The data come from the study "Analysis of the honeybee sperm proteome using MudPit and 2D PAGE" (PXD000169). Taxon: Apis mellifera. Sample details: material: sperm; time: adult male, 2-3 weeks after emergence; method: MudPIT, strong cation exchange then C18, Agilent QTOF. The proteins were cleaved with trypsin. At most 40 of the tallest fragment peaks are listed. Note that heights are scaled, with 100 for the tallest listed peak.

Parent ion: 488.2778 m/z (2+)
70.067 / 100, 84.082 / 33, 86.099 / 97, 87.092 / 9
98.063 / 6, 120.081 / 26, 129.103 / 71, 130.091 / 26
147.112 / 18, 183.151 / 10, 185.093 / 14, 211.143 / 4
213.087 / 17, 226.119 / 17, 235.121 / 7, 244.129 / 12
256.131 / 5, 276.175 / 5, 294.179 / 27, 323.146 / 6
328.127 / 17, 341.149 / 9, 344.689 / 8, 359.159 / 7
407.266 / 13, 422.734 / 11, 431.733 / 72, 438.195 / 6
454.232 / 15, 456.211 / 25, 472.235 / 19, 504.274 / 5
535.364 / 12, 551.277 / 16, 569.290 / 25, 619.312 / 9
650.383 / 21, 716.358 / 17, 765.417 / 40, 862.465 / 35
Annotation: 70.07 (imm P); 84.08 (imm K-NH3); 86.10 (imm L/I); 120.08 (imm F); 129.10 (y1-H2O); 147.11 (y1); 183.15 (a2); 185.09 (PD-CO internal); 211.14 (b2); 213.09 (PD internal); 244.13 (DK internal); 294.18 (y2); 359.16 (DDK internal); 407.27 (y3); 422.73 (y7-H2O^2); 431.73 (y7^2); 456.21 (PDDK internal); 472.24 (DDKL internal); 504.27 (DKLF internal); 535.36 (y4); 551.28 (b5-H2O); 569.29 (b5); 650.38 (y5); 716.36 (PDDKLF internal); 765.42 (y6); 862.47 (y7)
Proposed peptides:
1) LPDDKLFK	confident, 99%
Modifications: none | Share of listed intensity explained: 84% | Species: Apis mellifera | Peptide ends: one end was not made by the enzyme | Order not shown by the fragments: none